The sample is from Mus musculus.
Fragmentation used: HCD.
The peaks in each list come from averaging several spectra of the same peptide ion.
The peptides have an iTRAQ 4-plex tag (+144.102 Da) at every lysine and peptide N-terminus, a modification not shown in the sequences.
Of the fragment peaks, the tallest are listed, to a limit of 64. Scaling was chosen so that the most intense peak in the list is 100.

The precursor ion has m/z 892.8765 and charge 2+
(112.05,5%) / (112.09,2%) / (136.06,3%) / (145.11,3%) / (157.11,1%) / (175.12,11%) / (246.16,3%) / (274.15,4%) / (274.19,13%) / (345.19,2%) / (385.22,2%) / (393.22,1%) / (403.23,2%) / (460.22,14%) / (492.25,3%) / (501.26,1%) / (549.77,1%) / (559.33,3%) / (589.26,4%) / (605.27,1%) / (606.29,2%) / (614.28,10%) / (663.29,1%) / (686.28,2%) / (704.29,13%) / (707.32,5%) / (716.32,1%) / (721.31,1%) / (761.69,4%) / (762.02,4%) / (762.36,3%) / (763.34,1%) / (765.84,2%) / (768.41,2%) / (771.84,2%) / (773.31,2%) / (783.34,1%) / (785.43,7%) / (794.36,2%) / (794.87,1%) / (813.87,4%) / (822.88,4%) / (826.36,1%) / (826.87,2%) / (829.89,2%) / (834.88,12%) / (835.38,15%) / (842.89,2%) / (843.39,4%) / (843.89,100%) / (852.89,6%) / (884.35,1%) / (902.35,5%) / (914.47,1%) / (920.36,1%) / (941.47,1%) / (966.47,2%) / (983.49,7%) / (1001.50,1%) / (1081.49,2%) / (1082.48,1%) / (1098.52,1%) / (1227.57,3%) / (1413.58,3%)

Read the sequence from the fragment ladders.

The precursor is at m/z 892.8765, its charge is 2+, and its neutral mass is 1783.738 Da.

y series | from C-terminus | start H2O + H+ (19.018):
y1 175.12: +156.10 = R
y2 274.19: +99.07 = V
y3 403.23: +129.04 = E
y4 559.33: +156.10 = R
y6 785.43: +226.10 = a gap that may be E + P (this step gives no order)
y7 914.47: +129.04 = E
y8 1081.49: +167.02 = S(+79.97)
Step from the last y ion to MH+: 703.26 = a gap, left open

Reading from the N-terminal end, the b series starts at a proton (1.007):
b1 274.15: +273.14 = E with the terminal +144.10
b2 345.19: +71.04 = A
b3 460.22: +115.03 = D
b4 589.26: +129.04 = E
b5 704.29: +115.03 = D

What the steps support is EADEDS(ph)E{226.10}REVR; they leave the rest open.

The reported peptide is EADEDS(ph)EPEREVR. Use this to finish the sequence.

PE weighs 226.095, for the gap of 226.10.
Total: 1783.738 Da calculated, 1783.738 Da from the precursor.

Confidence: 99%
Assignments: 175.12 y1, 274.19 y2, 403.23 y3, 559.33 y4, 785.43 y6, 393.22 y6++, 914.47 y7, 1081.49 y8, 274.15 b1, 345.19 b2, 460.22 b3, 589.26 b4, 704.29 b5, 157.11 y1-H2O, 385.22 y3-H2O, 768.41 y6-NH3, 983.49 y8-H3PO4, 492.25 y8-H3PO4++, 1098.52 y9-H3PO4, 549.77 y9-H3PO4++, 1227.57 y10-H3PO4, 614.28 y10-H3PO4++, 686.28 b5-H2O, 773.31 b6-H3PO4, 902.35 b7-H3PO4, 1413.58 b11-H3PO4, 246.16 a1, 843.89 precursor-H3PO4++, 884.35 precursor-NH3++, 112.09 R-NH3 immonium, 145.11 cleaved tag, 1082.48 y8 M+1